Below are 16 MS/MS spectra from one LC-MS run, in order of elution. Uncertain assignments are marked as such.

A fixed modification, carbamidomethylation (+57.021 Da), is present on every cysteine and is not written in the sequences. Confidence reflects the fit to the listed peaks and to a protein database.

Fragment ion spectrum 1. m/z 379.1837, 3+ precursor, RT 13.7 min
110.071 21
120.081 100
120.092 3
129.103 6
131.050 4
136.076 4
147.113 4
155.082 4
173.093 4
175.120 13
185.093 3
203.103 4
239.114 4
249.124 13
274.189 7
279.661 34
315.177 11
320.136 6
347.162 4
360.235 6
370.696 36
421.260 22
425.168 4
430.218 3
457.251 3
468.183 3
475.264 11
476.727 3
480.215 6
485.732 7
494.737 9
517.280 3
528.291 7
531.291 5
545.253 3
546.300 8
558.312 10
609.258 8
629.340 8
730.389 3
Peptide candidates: none found

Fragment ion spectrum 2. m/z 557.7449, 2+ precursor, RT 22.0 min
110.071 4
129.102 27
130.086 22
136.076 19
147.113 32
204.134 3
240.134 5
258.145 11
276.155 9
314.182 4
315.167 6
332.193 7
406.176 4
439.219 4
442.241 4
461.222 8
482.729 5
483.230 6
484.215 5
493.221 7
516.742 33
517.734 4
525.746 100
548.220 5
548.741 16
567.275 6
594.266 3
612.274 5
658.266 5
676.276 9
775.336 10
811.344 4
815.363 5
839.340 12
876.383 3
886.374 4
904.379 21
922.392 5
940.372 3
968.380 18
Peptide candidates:
1. EM[+15.9949]RDQYEK | high
Elemental formula: C45H71N13O18S
Marked peaks:
110.071 4 none
129.102 27 y1-H2O
130.086 22 y1-NH3
136.076 19 immonium Y
147.113 32 y1
204.134 3 none
240.134 5 none
258.145 11 y2-H2O
276.155 9 y2
314.182 4 none
315.167 6 none
332.193 7 none
406.176 4 none
439.219 4 y3
442.241 4 none
461.222 8 y7-CH4SO²⁺
482.729 5 none
483.230 6 none
484.215 5 y7-H2O²⁺
493.221 7 y7²⁺
516.742 33 none
517.734 4 none
525.746 100 precursor-CH4SO²⁺
548.220 5 b4
548.741 16 precursor-H2O²⁺
567.275 6 y4
594.266 3 none
612.274 5 b5-CH4SO
658.266 5 b5-H2O
676.276 9 b5
775.336 10 b6-CH4SO
811.344 4 a6
815.363 5 none
839.340 12 b6
876.383 3 none
886.374 4 none
904.379 21 b7-CH4SO
922.392 5 none
940.372 3 none
968.380 18 b7

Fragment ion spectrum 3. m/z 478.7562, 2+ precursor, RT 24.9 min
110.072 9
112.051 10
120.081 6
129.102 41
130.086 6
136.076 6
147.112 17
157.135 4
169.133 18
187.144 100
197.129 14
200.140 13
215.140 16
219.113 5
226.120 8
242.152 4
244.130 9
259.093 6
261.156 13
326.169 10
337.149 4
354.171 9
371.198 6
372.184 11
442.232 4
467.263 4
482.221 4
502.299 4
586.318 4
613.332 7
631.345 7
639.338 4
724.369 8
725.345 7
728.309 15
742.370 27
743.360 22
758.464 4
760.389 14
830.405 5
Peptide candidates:
1. TIE[-18.0106]ELQNK | low
2. T[-18.0106]IEELQNK | very low
3. TIEE[-18.0106]LQNK | very low
These differ only in where the modification sits.
Organism: Homo sapiens
Marked peaks (top candidate):
110.072 9 none
112.051 10 none
120.081 6 none
129.102 41 y1-H2O
130.086 6 y1-NH3
136.076 6 none
147.112 17 y1
157.135 4 none
169.133 18 none
187.144 100 a2
197.129 14 b2-H2O
200.140 13 none
215.140 16 b2
219.113 5 none
226.120 8 none
242.152 4 int. LQ
244.130 9 y2-NH3
259.093 6 none
261.156 13 y2
326.169 10 b3
337.149 4 none
354.171 9 none
371.198 6 none
372.184 11 y3-NH3
442.232 4 none
467.263 4 none
482.221 4 none
502.299 4 y4
586.318 4 none
613.332 7 y5-H2O
631.345 7 y5
639.338 4 none
724.369 8 y6-H2O
725.345 7 y6-NH3
728.309 15 none
742.370 27 y6
743.360 22 none
758.464 4 none
760.389 14 none
830.405 5 none

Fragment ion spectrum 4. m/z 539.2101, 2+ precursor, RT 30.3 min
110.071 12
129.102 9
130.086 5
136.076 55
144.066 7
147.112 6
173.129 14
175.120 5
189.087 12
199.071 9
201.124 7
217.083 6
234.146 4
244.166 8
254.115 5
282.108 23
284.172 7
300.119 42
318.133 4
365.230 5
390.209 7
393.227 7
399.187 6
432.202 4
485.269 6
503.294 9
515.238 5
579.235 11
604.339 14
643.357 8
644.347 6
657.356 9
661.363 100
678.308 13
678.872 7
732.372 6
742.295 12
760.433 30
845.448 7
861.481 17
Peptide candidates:
1. DGYYM[+15.9949]RPC | medium
Marked peaks:
110.071 12 none
129.102 9 none
130.086 5 none
136.076 55 immonium Y
144.066 7 none
147.112 6 none
173.129 14 none
175.120 5 none
189.087 12 none
199.071 9 none
201.124 7 none
217.083 6 none
234.146 4 none
244.166 8 none
254.115 5 none
282.108 23 none
284.172 7 none
300.119 42 none
318.133 4 none
365.230 5 none
390.209 7 none
393.227 7 none
399.187 6 none
432.202 4 y3
485.269 6 none
503.294 9 none
515.238 5 y4-CH4SO
579.235 11 y4
604.339 14 none
643.357 8 none
644.347 6 none
657.356 9 none
661.363 100 none
678.308 13 y5-CH4SO
678.872 7 none
732.372 6 none
742.295 12 y5
760.433 30 none
845.448 7 none
861.481 17 none

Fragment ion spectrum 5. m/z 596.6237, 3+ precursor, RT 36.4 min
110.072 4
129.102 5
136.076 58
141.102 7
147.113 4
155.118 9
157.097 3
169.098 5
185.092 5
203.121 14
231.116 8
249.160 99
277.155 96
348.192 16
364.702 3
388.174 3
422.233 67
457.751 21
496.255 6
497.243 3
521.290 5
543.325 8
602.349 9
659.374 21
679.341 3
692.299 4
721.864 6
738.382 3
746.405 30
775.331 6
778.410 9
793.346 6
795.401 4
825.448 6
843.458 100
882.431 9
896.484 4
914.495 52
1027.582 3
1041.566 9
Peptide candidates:
1. PGHEDGVTISGLEPDHK | fairly high
Elemental formula: C76H118N22O28 | Organism: Homo sapiens
Marked peaks:
110.072 4 immonium H
129.102 5 y1-H2O
136.076 58 none
141.102 7 none
147.113 4 y1
155.118 9 none
157.097 3 none
169.098 5 none
185.092 5 none
203.121 14 none
231.116 8 none
249.160 99 none
277.155 96 none
348.192 16 none
364.702 3 none
388.174 3 b8-H2O²⁺
422.233 67 none
457.751 21 none
496.255 6 y4
497.243 3 b10²⁺
521.290 5 none
543.325 8 none
602.349 9 none
659.374 21 none
679.341 3 none
692.299 4 b7
721.864 6 none
738.382 3 y6
746.405 30 none
775.331 6 b8-H2O
778.410 9 none
793.346 6 b8
795.401 4 y7
825.448 6 none
843.458 100 none
882.431 9 y8
896.484 4 none
914.495 52 none
1027.582 3 none
1041.566 9 none

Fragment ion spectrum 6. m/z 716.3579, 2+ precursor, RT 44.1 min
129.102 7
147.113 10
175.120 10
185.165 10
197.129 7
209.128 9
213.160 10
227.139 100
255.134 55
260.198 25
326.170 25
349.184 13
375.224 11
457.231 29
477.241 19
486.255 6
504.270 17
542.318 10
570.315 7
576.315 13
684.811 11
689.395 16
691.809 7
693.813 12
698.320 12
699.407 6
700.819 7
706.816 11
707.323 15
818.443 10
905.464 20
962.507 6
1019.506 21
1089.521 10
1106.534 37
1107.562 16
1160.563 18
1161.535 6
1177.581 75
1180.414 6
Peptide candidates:
1. [+26.0157]-EVASNSELVQSSR | fairly high
Organism: Homo sapiens
Marked peaks:
129.102 7 none
147.113 10 none
175.120 10 y1
185.165 10 int. LV-CO
197.129 7 none
209.128 9 none
213.160 10 int. LV
227.139 100 a2
255.134 55 b2
260.198 25 none
326.170 25 b3
349.184 13 y3
375.224 11 none
457.231 29 none
477.241 19 y4
486.255 6 none
504.270 17 none
542.318 10 none
570.315 7 none
576.315 13 y5
684.811 11 none
689.395 16 y6
691.809 7 none
693.813 12 none
698.320 12 none
699.407 6 none
700.819 7 none
706.816 11 none
707.323 15 none
818.443 10 y7
905.464 20 y8
962.507 6 none
1019.506 21 y9
1089.521 10 y10-NH3
1106.534 37 y10
1107.562 16 none
1160.563 18 y11-NH3
1161.535 6 none
1177.581 75 y11
1180.414 6 none

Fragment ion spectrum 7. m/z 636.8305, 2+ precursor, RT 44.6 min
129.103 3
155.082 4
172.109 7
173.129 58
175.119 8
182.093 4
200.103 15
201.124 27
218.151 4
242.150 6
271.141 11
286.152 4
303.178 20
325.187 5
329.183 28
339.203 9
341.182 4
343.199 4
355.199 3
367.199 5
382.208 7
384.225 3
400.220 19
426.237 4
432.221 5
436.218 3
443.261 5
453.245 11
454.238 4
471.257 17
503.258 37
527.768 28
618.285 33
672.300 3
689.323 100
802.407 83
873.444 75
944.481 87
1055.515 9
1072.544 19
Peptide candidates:
1. SLQAAIADAEQR | high
Elemental formula: C52H89N17O20 | Organism: Homo sapiens
Marked peaks:
129.103 3 none
155.082 4 none
172.109 7 int. QA-CO
173.129 58 a2
175.119 8 y1
182.093 4 none
200.103 15 int. QA
201.124 27 b2
218.151 4 none
242.150 6 int. LQ
271.141 11 int. QAA
286.152 4 y2-NH3
303.178 20 y2
325.187 5 none
329.183 28 b3
339.203 9 none
341.182 4 none
343.199 4 none
355.199 3 none
367.199 5 none
382.208 7 b4-H2O
384.225 3 int. LQAA
400.220 19 b4
426.237 4 none
432.221 5 y3
436.218 3 none
443.261 5 a5
453.245 11 b5-H2O
454.238 4 none
471.257 17 b5
503.258 37 y4
527.768 28 y10-H2O²⁺
618.285 33 y5
672.300 3 y6-NH3
689.323 100 y6
802.407 83 y7
873.444 75 y8
944.481 87 y9
1055.515 9 y10-NH3
1072.544 19 y10

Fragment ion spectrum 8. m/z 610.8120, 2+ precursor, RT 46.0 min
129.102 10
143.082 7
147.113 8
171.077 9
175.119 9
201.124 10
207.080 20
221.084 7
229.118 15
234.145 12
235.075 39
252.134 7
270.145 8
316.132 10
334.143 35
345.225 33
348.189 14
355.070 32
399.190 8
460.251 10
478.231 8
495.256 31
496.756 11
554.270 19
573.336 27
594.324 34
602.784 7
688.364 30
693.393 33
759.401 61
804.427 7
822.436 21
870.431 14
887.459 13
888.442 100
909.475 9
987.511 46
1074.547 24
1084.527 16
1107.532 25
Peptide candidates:
1. LDT[-18.0106]SEVVFNSK | fairly high
Elemental formula: C54H85N13O19 | Organism: Homo sapiens
Marked peaks:
129.102 10 y1-H2O
143.082 7 none
147.113 8 y1
171.077 9 none
175.119 9 none
201.124 10 a2
207.080 20 none
221.084 7 none
229.118 15 b2
234.145 12 y2
235.075 39 none
252.134 7 none
270.145 8 none
316.132 10 none
334.143 35 none
345.225 33 none
348.189 14 y3
355.070 32 none
399.190 8 b4
460.251 10 none
478.231 8 y4-NH3
495.256 31 y4
496.756 11 y9²⁺
554.270 19 y10²⁺
573.336 27 none
594.324 34 y5
602.784 7 none
688.364 30 none
693.393 33 y6
759.401 61 none
804.427 7 y7-H2O
822.436 21 y7
870.431 14 none
887.459 13 none
888.442 100 none
909.475 9 y8
987.511 46 none
1074.547 24 none
1084.527 16 none
1107.532 25 y10

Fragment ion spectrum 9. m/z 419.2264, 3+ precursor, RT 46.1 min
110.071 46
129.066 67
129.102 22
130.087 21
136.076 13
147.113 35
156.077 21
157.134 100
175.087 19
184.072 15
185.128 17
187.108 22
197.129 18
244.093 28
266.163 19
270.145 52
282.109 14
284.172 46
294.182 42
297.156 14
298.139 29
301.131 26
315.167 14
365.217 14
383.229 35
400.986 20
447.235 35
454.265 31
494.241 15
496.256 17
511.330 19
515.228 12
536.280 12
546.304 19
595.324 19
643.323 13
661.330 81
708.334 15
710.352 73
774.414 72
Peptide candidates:
1. ALN[-17.0265]SIIDVYHK | medium
Marked peaks:
110.071 46 immonium H
129.066 67 none
129.102 22 y1-H2O
130.087 21 y1-NH3
136.076 13 immonium Y
147.113 35 y1
156.077 21 none
157.134 100 a2
175.087 19 none
184.072 15 none
185.128 17 b2
187.108 22 none
197.129 18 none
244.093 28 none
266.163 19 y2-H2O
270.145 52 none
282.109 14 none
284.172 46 y2
294.182 42 none
297.156 14 none
298.139 29 int. LN[-17.0265]S
301.131 26 int. YH
315.167 14 none
365.217 14 none
383.229 35 none
400.986 20 none
447.235 35 y3
454.265 31 none
494.241 15 none
496.256 17 none
511.330 19 none
515.228 12 int. DVYH
536.280 12 y9²⁺
546.304 19 y4
595.324 19 none
643.323 13 y5-H2O
661.330 81 y5
708.334 15 none
710.352 73 none
774.414 72 y6

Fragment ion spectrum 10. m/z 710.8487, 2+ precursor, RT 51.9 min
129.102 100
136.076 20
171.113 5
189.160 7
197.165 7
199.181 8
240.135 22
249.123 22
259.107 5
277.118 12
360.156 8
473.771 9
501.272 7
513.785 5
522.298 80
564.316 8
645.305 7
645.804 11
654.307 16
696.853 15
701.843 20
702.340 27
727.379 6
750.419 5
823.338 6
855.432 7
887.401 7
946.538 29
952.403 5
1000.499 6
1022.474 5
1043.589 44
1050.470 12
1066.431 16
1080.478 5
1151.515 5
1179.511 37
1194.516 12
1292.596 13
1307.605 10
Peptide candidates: no peptide assigned

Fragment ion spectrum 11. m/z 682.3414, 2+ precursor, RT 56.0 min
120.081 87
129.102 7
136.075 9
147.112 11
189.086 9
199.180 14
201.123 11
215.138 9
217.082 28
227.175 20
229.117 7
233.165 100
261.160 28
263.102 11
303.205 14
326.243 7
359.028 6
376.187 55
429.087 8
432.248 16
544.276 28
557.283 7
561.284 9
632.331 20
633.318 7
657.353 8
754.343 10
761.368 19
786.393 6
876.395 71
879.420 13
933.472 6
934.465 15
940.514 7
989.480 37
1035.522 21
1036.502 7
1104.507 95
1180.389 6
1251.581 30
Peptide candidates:
1. SEITFELPDNAK | fairly high
Elemental formula: C60H94N14O22
Marked peaks:
120.081 87 immonium F
129.102 7 y1-H2O
136.075 9 none
147.112 11 y1
189.086 9 a2
199.180 14 none
201.123 11 y2-NH3
215.138 9 none
217.082 28 b2
227.175 20 none
229.117 7 none
233.165 100 none
261.160 28 none
263.102 11 none
303.205 14 none
326.243 7 none
359.028 6 none
376.187 55 none
429.087 8 none
432.248 16 none
544.276 28 y5
557.283 7 none
561.284 9 none
632.331 20 none
633.318 7 none
657.353 8 y6
754.343 10 none
761.368 19 none
786.393 6 y7
876.395 71 none
879.420 13 none
933.472 6 y8
934.465 15 none
940.514 7 none
989.480 37 none
1035.522 21 none
1036.502 7 none
1104.507 95 none
1180.389 6 none
1251.581 30 none

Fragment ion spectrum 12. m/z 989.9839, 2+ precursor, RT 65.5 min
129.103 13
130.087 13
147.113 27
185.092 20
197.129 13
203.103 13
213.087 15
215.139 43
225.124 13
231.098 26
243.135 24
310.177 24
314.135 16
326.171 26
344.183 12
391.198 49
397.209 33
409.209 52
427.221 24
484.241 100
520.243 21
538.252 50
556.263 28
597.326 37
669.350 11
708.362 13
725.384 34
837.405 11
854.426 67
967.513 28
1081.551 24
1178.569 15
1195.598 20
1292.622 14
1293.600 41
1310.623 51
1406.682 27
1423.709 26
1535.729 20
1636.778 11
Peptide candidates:
1. ELTT[-18.0106]EIDNNIEQISSYK | fairly high
Elemental formula: C85H135N21O33 | Organism: Homo sapiens
Marked peaks:
129.103 13 y1-H2O
130.087 13 y1-NH3
147.113 27 y1
185.092 20 int. TT[-18.0106]
197.129 13 none
203.103 13 none
213.087 15 int. T[-18.0106]E
215.139 43 a2
225.124 13 b2-H2O
231.098 26 none
243.135 24 b2
310.177 24 y2
314.135 16 int. TT[-18.0106]E
326.171 26 b3-H2O
344.183 12 b3
391.198 49 none
397.209 33 y3
409.209 52 b4-H2O
427.221 24 b4
484.241 100 y4
520.243 21 none
538.252 50 b5-H2O
556.263 28 b5
597.326 37 y5
669.350 11 b6
708.362 13 y6-NH3
725.384 34 y6
837.405 11 y7-NH3
854.426 67 y7
967.513 28 y8
1081.551 24 y9
1178.569 15 y10-NH3
1195.598 20 y10
1292.622 14 y11-H2O
1293.600 41 y11-NH3
1310.623 51 y11
1406.682 27 y12-NH3
1423.709 26 y12
1535.729 20 y13-NH3
1636.778 11 none

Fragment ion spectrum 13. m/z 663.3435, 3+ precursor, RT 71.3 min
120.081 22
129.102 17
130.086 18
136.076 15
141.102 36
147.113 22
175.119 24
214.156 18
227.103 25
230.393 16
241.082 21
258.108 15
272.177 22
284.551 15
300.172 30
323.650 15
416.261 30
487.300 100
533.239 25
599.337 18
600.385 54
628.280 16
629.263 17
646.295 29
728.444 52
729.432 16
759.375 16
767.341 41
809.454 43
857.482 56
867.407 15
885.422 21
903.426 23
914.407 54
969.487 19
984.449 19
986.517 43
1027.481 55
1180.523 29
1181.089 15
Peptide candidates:
1. QIQEM[+15.9949]IGSVEEQLAQLR | high
Elemental formula: C83H142N24O30S | Organism: Homo sapiens
Marked peaks:
120.081 22 none
129.102 17 none
130.086 18 none
136.076 15 none
141.102 36 none
147.113 22 none
175.119 24 y1
214.156 18 a2
227.103 25 none
230.393 16 none
241.082 21 none
258.108 15 int. QE
272.177 22 none
284.551 15 none
300.172 30 none
323.650 15 none
416.261 30 y3
487.300 100 y4
533.239 25 none
599.337 18 none
600.385 54 y5
628.280 16 b5-H2O
629.263 17 b5-NH3
646.295 29 b5
728.444 52 y6
729.432 16 none
759.375 16 b6
767.341 41 none
809.454 43 none
857.482 56 y7
867.407 15 none
885.422 21 b8-H2O
903.426 23 b8
914.407 54 none
969.487 19 none
984.449 19 none
986.517 43 y8
1027.481 55 none
1180.523 29 none
1181.089 15 none

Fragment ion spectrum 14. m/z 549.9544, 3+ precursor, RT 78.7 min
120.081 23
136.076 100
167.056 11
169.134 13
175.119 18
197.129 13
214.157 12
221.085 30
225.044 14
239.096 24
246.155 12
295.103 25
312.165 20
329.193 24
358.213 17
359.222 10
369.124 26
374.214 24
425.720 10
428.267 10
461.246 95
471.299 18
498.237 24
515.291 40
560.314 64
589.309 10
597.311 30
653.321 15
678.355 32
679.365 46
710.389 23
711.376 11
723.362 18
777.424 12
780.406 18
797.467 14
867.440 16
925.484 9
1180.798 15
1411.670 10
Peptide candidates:
1. PVWDVLASGYVSGAAR | high
Elemental formula: C75H114N20O22 | Organism: Homo sapiens
Marked peaks:
120.081 23 none
136.076 100 immonium Y
167.056 11 none
169.134 13 a2
175.119 18 y1
197.129 13 b2
214.157 12 none
221.085 30 none
225.044 14 none
239.096 24 none
246.155 12 y2
295.103 25 none
312.165 20 none
329.193 24 none
358.213 17 none
359.222 10 none
369.124 26 none
374.214 24 y4
425.720 10 none
428.267 10 none
461.246 95 y5
471.299 18 none
498.237 24 b4
515.291 40 none
560.314 64 y6
589.309 10 none
597.311 30 b5
653.321 15 none
678.355 32 none
679.365 46 none
710.389 23 b6
711.376 11 none
723.362 18 none
777.424 12 none
780.406 18 y8
797.467 14 none
867.440 16 y9
925.484 9 b9
1180.798 15 none
1411.670 10 none

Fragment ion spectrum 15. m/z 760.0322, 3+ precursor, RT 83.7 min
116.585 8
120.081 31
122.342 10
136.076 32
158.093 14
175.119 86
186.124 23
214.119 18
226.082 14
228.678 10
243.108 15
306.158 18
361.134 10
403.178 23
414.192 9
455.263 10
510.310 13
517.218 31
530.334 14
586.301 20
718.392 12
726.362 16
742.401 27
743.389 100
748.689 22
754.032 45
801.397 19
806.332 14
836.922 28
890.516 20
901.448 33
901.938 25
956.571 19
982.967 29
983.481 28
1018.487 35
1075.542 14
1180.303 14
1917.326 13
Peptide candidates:
1. QNAYEAFVEENAFNVEILR with a sodium ion in place of a proton (+21.982 Da); the site is not settled | low
Marked peaks:
116.585 8 none
120.081 31 immonium F
122.342 10 none
136.076 32 immonium Y
158.093 14 y1-NH3
175.119 86 y1
186.124 23 int. NV-CO
214.119 18 int. NV
226.082 14 b2-NH3
228.678 10 none
243.108 15 b2
306.158 18 none
361.134 10 none
403.178 23 none
414.192 9 none
455.263 10 none
510.310 13 none
517.218 31 none
530.334 14 y4
586.301 20 none
718.392 12 none
726.362 16 none
742.401 27 none
743.389 100 none
748.689 22 none
754.032 45 precursor-H2O³⁺
801.397 19 y13²⁺
806.332 14 b7-H2O
836.922 28 y14²⁺
890.516 20 y7
901.448 33 y15²⁺
901.938 25 none
956.571 19 none
982.967 29 y16²⁺
983.481 28 none
1018.487 35 y17²⁺
1075.542 14 none
1180.303 14 none
1917.326 13 none

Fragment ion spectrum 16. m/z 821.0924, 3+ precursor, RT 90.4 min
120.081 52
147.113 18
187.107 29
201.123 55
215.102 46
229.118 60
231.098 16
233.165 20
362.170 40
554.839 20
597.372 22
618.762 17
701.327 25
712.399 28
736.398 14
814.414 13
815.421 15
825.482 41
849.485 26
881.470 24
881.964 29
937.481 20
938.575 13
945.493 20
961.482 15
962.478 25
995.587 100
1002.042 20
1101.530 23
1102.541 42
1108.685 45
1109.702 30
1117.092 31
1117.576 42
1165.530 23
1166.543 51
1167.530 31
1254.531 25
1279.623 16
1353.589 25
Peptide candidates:
1. VETELQGVCDTVLGLLDSHLIK plus a sodium ion in place of a proton (+21.982 Da), site not determined | fairly high
Organism: Homo sapiens
Marked peaks:
120.081 52 none
147.113 18 y1
187.107 29 none
201.123 55 a2
215.102 46 none
229.118 60 b2
231.098 16 int. ET
233.165 20 none
362.170 40 none
554.839 20 y10²⁺
597.372 22 y5
618.762 17 none
701.327 25 none
712.399 28 y6
736.398 14 none
814.414 13 none
815.421 15 precursor-NH3³⁺
825.482 41 y7
849.485 26 none
881.470 24 y16²⁺
881.964 29 none
937.481 20 none
938.575 13 y8
945.493 20 y17²⁺
961.482 15 none
962.478 25 none
995.587 100 y9
1002.042 20 y18²⁺
1101.530 23 b20²⁺
1102.541 42 none
1108.685 45 y10
1109.702 30 none
1117.092 31 y20²⁺
1117.576 42 none
1165.530 23 none
1166.543 51 none
1167.530 31 none
1254.531 25 b11
1279.623 16 none
1353.589 25 b12

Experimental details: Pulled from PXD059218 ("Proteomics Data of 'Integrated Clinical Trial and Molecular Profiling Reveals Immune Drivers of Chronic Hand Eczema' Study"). Source organism: Homo sapiens. Experimental condition: material: skin. The digest was prepared with trypsin. The instrument was Orbitrap Exploris 480, and the fragmentation method was HCD.